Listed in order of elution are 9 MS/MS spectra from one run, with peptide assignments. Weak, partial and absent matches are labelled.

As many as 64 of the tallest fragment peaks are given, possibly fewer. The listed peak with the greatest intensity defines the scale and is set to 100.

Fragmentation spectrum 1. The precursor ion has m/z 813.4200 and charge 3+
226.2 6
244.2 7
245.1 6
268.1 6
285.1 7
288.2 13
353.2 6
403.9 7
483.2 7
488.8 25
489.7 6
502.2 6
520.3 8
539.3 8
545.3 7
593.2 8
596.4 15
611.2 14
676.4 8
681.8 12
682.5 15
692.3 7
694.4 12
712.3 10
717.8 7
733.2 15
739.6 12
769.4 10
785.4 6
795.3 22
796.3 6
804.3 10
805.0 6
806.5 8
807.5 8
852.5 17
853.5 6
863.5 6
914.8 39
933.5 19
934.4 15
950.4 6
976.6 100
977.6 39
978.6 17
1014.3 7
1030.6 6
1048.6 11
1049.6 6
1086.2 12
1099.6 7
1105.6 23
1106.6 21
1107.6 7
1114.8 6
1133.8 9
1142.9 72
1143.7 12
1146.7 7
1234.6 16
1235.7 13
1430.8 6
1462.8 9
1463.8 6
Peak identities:
y5: 539.3
y6 +G: 596.4
y8 +PI: 806.5
y8^2: 403.9
y9 +G: 863.5
y10 +P[Oxidation]: 976.6
y10^2: 488.8
y12 +GL: 1146.7
y15 +GLN: 1430.8
y19^2: 914.8
y22^2 +AGA: 1014.3
y24^2 +GS: 1086.2
y25^2 +P[Oxidation]: 1142.9
b3 +GPP[Oxidation]: 268.1
b6 +GSA: 483.2
b8 +GA: 611.2
b17: 1462.8
y25-H2O^2: 1133.8
b8-H2O: 593.2
y23-H2O^2 or b13-NH3: 1048.6
precursor-H2O^3: 807.5
y10 13C: 977.6
b17 13C: 1463.8
ID: GPP[Oxidation]GSAGAPGKDGLNGLP[Oxidation]GPIGPP[Oxidation]GPR
Estimated confidence: possible, 60%
Runners-up: GPP[Oxidation]GSAGAPGKDGLNGLP[Oxidation]GPIGPPGP[Oxidation]R [unlikely, 5%]; none of these [unlikely, 35%]
Precursor neutral mass: 2437.238 Da

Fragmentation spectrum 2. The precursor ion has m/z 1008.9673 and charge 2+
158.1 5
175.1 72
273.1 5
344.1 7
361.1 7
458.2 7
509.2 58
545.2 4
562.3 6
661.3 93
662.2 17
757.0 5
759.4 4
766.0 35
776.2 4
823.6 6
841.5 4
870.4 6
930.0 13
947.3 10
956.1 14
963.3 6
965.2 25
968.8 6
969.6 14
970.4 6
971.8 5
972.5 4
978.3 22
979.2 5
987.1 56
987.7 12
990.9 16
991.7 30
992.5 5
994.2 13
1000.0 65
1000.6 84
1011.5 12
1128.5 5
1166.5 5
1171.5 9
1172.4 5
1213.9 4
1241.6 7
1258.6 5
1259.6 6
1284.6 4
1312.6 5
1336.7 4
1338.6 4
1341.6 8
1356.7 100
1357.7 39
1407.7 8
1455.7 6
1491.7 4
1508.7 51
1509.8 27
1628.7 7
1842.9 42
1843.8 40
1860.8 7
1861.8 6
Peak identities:
y1 +R: 175.1
y3 +AD: 361.1
y5 +SN: 562.3
y6 +V: 661.3
y7 +D: 776.2
y11: 1166.5
y13 +AV: 1336.7
y14 +A: 1407.7
y15 +T: 1508.7
y19^2: 930.0
b6: 509.2
b14: 1241.6
b15 +D: 1356.7
b16 +V: 1455.7
b20: 1842.9
y1-NH3: 158.1
y4-NH3: 458.2
y5-NH3: 545.2
y7-NH3: 759.4
y15-NH3: 1491.7
b15-H2O: 1338.6
precursor-H2O^2: 1000.0
y6 13C: 662.2
b15 13C: 1357.7
y15 13C: 1509.8
b20 13C: 1843.8
ID: GTGGVDTAAVGSVFDVSNADR and a sodium ion in place of a proton (+21.982 Da), position not fixed by the fragments
Estimated confidence: probable, 90%
Runners-up: none close
Precursor neutral mass: 2015.920 Da

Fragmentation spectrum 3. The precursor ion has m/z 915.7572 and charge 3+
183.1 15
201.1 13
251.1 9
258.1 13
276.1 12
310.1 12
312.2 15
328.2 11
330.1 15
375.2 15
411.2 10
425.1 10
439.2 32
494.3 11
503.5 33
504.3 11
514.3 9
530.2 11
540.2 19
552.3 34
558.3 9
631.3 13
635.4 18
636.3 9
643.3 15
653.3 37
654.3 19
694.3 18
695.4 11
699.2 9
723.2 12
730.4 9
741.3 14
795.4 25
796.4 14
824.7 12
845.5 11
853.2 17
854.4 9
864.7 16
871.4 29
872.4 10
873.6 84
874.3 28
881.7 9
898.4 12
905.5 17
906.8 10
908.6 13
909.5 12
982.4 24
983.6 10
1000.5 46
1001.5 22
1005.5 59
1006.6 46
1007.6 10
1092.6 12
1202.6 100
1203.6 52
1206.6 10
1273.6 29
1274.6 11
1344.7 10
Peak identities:
y2 +EK: 276.1
y3 +V: 375.2
y6 +GYV: 694.3
y7 +T: 795.4
y8 +L: 908.6
y9 +P: 1005.5
y9^2: 503.5
y10 +S: 1092.6
y12 +GG: 1206.6
y17^2: 873.6
b4: 439.2
b5 +L: 552.3
b6 +T: 653.3
b7 +W[Dioxidation]: 871.4
b8 +E: 1000.5
y2-H2O: 258.1
b6-H2O: 635.4
b8-H2O: 982.4
a4: 411.2
b6-H2O 13C: 636.3
b6 13C: 654.3
y7 13C: 796.4
b7 13C: 872.4
b8-H2O 13C: 983.6
b8 13C: 1001.5
y9 13C: 1006.6
ID: DSVHLTW[Dioxidation]EPPDDDGGSPLTGYVVEK
Estimated confidence: probable, 90%
Runners-up: none close
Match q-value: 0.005 | Precursor neutral mass: 2744.250 Da

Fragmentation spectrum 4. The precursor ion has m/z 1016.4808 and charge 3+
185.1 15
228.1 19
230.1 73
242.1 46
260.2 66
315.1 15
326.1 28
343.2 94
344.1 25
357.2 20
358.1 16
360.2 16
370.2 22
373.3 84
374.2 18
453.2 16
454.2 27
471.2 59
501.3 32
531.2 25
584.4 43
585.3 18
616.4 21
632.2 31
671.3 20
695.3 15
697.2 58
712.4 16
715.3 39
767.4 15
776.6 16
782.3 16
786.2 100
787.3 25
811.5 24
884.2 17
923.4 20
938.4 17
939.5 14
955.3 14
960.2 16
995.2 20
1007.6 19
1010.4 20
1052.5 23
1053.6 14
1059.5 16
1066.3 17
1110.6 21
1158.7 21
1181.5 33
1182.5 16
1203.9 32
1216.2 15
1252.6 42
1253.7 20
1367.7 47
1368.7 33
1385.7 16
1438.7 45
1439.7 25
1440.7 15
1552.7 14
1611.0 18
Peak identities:
y2 +IK: 260.2
y3 +L: 373.3
y4 +Q: 501.3
y5 +D: 616.4
y6 +C[+47.9847]: 767.4
y7 +R: 923.4
y8 +E: 1052.5
y9 +E: 1181.5
y10 +A: 1252.6
y11 +D: 1367.7
y12 +A: 1438.7
y13^2 +L: 776.6
y16^2 +QDN: 955.3
b2 +ND: 230.1
b3 +L: 343.2
b4 +Q: 471.2
b5 +L: 584.4
b6 +Q: 712.4
b7 +V: 811.5
y2-H2O: 242.1
b3-NH3: 326.1
b4-NH3: 454.2
b6-NH3: 695.3
b24-H2O^2: 1385.7
a3: 315.1
y3 13C: 374.2
b5 13C: 585.3
y8 13C: 1053.6
y9 13C: 1182.5
y10 13C: 1253.7
y11 13C: 1368.7
y12 13C: 1439.7
ID: NDLQLQVQAEQDNLADAEERC[+47.9847]DQLIK
Estimated confidence: possible, 40%
Runners-up: none of these [possible, 60%]
Precursor neutral mass: 3046.421 Da

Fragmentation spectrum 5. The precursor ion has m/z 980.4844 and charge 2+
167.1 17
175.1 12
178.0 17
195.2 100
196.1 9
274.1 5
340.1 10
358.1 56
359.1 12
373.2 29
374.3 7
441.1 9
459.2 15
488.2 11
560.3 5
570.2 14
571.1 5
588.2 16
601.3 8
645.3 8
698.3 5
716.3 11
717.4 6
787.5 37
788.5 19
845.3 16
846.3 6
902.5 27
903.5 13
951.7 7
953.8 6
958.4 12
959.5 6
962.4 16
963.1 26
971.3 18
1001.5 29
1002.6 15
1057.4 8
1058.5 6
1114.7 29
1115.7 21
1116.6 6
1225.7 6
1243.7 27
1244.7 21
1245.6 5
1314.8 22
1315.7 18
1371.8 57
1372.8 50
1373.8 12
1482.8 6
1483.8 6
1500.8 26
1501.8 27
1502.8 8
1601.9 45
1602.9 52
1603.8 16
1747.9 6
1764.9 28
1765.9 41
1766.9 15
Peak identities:
y1 +R: 175.1
y2 +V: 274.1
y3 +V: 373.2
y4 +D: 488.2
y5 +L: 601.3
y7 +SV: 787.5
y8 +D: 902.5
y9 +V: 1001.5
y10 +L: 1114.7
y11 +E: 1243.7
y12 +A: 1314.8
y13 +G: 1371.8
y14 +E: 1500.8
y15 +T: 1601.9
y16 +Y: 1764.9
y17^2 +H: 951.7
b2 +GH: 195.2
b3 +Y: 358.1
b4 +T: 459.2
b5 +E: 588.2
b6 +G: 645.3
b7 +A: 716.3
b8 +E: 845.3
b9 +L: 958.4
b10 +V: 1057.4
y11-H2O: 1225.7
y14-H2O: 1482.8
y14-NH3: 1483.8
y16-NH3: 1747.9
b2-NH3: 178.0
b3-H2O: 340.1
b4-H2O: 441.1
b5-H2O: 570.2
b7-H2O: 698.3
a2: 167.1
a5: 560.3
precursor-H2O^2: 971.3
b3 13C: 359.1
y3 13C: 374.3
b5-H2O 13C: 571.1
b7 13C: 717.4
y7 13C: 788.5
b8 13C: 846.3
y8 13C: 903.5
b9 13C: 959.5
y9 13C: 1002.6
b10 13C: 1058.5
y10 13C: 1115.7
y11 13C: 1244.7
y12 13C: 1315.7
y13 13C: 1372.8
y14 13C: 1501.8
y15 13C: 1602.9
ID: GHYTEGAELVDSVLDVVR as its M+1 isotope
Estimated confidence: likely, 70%
Runners-up: none of these [unlikely, 30%]
Precursor neutral mass: 1958.954 Da (M+1 peak)

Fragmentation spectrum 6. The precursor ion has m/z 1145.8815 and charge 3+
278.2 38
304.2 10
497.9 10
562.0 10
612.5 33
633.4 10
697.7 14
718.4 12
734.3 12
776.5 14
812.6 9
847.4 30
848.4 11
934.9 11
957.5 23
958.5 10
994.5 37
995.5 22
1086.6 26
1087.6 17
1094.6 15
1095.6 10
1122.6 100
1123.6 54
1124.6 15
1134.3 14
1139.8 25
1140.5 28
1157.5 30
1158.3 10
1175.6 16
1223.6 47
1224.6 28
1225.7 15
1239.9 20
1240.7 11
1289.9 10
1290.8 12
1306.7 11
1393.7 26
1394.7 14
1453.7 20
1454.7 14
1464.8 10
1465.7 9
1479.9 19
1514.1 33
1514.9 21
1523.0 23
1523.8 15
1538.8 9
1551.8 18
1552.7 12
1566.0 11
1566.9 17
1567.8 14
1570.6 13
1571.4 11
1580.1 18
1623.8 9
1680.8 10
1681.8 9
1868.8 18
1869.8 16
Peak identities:
y2 +MK: 278.2
y8: 957.5
y9 +E: 1086.6
y10 +H: 1223.6
y10^2: 612.5
y12 +GI: 1393.7
y13 +A: 1464.8
y14 +S: 1551.8
y14^2: 776.5
y15 +E: 1680.8
y17 +GM: 1868.8
y21^2: 1157.5
b2 +FR: 304.2
b5 +CPE: 633.4
b6 +T: 734.3
b7 +L: 847.4
b8 +F: 994.5
b8^2: 497.9
b9 +Q: 1122.6
b9^2: 562.0
b11 +PS: 1306.7
b12 +F: 1453.7
b13 +I: 1566.9
b14 +G: 1623.8
b14^2: 812.6
b22^2: 1239.9
b27^2: 1523.0
a9: 1094.6
a13: 1538.8
y17^2 or y25^3: 934.9
precursor-H2O^3: 1139.8
b7 13C: 848.4
y8 13C: 958.5
b8 13C: 995.5
y9 13C: 1087.6
b9 13C: 1123.6
y10 13C: 1224.6
y12 13C: 1394.7
b12 13C: 1454.7
y13 13C: 1465.7
y14 13C: 1552.7
b13 13C: 1567.8
y15 13C: 1681.8
y17 13C: 1869.8
ID: FRCPETLFQPSFIGMESAGIHETTYNSIMK as its M+1 isotope
Estimated confidence: probable, 90%
Runners-up: none close
Precursor neutral mass: 3434.623 Da (M+1 peak)

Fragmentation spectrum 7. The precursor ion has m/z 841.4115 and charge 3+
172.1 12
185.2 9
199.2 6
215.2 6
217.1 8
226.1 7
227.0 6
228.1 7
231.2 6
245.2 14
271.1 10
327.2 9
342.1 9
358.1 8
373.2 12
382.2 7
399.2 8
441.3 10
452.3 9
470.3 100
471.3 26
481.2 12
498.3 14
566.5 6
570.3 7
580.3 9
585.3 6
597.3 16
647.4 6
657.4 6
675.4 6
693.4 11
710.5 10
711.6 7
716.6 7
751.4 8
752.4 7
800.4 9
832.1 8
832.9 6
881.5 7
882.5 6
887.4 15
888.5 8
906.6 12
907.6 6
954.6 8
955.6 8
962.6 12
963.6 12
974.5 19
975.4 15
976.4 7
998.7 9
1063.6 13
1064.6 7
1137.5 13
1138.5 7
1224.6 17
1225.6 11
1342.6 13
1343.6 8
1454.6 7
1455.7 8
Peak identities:
y3 +PEK: 373.2
y4 +P: 470.3
y5 +D: 585.3
y7 +SQ: 800.4
y8 +S: 887.4
y9 +S: 974.5
y10 +Y: 1137.5
y11 +S: 1224.6
y13 +TE: 1454.6
y16^2 +PFL: 906.6
b2 +GN: 172.1
b3 +V: 271.1
b4 +Q: 399.2
b5 +V: 498.3
b6 +V: 597.3
b7 +I: 710.5
b9 +PF: 954.6
y4-H2O: 452.3
b4-NH3: 382.2
b5-NH3: 481.2
b6-NH3: 580.3
b13^2 or b7-NH3: 693.4
y4 13C: 471.3
y8 13C: 888.5
y9 13C: 975.4
y10 13C: 1138.5
y11 13C: 1225.6
ID: GNVQVVIPFLTESYSSSQDPPEK as its M+1 isotope
Estimated confidence: possible, 40%
Runners-up: none of these [possible, 60%]
Precursor neutral mass: 2521.213 Da (M+1 peak)

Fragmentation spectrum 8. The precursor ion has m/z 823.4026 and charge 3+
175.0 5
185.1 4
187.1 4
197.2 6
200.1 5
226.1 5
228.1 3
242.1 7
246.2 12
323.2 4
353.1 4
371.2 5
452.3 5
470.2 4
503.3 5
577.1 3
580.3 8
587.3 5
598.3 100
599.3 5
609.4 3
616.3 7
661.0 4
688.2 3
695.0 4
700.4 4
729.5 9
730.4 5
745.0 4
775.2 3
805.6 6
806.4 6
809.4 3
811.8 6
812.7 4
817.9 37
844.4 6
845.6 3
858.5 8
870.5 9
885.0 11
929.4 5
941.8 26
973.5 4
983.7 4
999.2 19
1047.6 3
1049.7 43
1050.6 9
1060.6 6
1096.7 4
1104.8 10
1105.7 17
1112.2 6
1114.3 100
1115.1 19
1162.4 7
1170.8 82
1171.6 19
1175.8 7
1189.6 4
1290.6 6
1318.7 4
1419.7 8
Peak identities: none
ID: not identified
Precursor neutral mass: 2467.186 Da

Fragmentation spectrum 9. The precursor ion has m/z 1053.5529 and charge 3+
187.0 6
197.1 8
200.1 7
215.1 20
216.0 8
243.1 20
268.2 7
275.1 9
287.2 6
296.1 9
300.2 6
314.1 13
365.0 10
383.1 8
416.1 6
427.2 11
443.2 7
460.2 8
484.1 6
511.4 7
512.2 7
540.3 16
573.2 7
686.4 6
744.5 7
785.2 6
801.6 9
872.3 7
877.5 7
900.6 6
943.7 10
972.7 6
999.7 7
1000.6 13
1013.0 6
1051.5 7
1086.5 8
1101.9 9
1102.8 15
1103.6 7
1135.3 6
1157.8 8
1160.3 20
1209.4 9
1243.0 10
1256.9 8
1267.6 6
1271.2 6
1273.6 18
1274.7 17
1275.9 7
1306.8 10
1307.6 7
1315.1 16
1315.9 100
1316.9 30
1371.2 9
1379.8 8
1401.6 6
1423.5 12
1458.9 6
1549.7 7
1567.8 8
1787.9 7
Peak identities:
y2 +KQ: 275.1
y4 +NA: 460.2
y5 +I: 573.2
y5^2: 287.2
y6 +I: 686.4
y8 +VD: 900.6
y11 +PEF: 1273.6
y12 +K: 1401.6
y18^2: 943.7
y21^2 +GFL: 1101.9
y23^2 +VD: 1209.4
y25^2 +PD: 1315.1
b2 +EL: 243.1
b3 +A: 314.1
y4-NH3: 443.2
b3-H2O: 296.1
b4-H2O: 383.1
a2: 215.1
y14^2 or y7: 801.6
y11 13C: 1274.7
ID: ELASQPDVDGFLVGGASLKPEFVDIINAKQ as its M+1 isotope
Estimated confidence: possible, 45%
Runners-up: none of these [possible, 55%]
Precursor neutral mass: 3157.637 Da (M+1 peak)

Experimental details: This one is from Homo sapiens. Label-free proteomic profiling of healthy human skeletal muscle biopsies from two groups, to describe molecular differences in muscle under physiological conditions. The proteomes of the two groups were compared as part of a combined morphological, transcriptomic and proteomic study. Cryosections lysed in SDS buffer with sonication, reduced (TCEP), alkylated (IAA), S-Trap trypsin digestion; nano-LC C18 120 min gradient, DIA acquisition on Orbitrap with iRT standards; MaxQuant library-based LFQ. Experimental condition: material: skeletal muscle biopsy; clinical group: healthy (no neuromuscular disorder); extract: whole tissue protein lysate, tryptic digest. The peptides come from proteins digested with trypsin. Tandem mass spectra were obtained on Orbitrap Fusion Lumos by means of HCD fragmentation. Fragment m/z values are accurate only to about 0.5.